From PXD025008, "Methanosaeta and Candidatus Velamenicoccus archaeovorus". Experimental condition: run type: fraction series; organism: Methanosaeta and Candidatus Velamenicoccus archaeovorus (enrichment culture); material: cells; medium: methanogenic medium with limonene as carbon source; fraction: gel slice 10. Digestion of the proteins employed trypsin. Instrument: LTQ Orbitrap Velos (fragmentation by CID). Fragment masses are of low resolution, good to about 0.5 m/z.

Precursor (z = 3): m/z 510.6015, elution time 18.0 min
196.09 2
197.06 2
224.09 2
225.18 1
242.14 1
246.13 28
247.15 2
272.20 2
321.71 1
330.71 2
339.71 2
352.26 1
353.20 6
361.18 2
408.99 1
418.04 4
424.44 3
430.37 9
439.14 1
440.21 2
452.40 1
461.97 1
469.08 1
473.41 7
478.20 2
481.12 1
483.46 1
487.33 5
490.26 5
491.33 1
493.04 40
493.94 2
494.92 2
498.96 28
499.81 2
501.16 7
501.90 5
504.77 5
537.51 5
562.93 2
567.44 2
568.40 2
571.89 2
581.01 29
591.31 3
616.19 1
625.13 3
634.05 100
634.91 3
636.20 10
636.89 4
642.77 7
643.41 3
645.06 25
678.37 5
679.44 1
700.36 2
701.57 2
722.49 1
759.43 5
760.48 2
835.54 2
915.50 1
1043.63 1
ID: QIQSKPGLSTEDAR
Conf.: 99%
Mods: none
Molecular formula: C63H108N20O24
Precursor mass error: -1.2 ppm
Cleavages seen: 6 of 13
Order not fixed by the main ion series: Q1-I2, K5-S9, E11-D12, A13-R14
Fragment matches: b12-H2O++ = 634.05, y11++ = 581.01, y2 = 246.13, y12++ = 645.06, y12-H2O++ or y12-NH3++ = 636.20, y12+++ = 430.37, b12++ = 642.77, precursor-H2O+++ = 504.77, y4 = 490.26, y10++ = 537.51, y5 = 591.31, b5-H2O = 567.44, y11-H2O++ = 571.89, b8-NH3 = 835.54, y4 13C = 491.33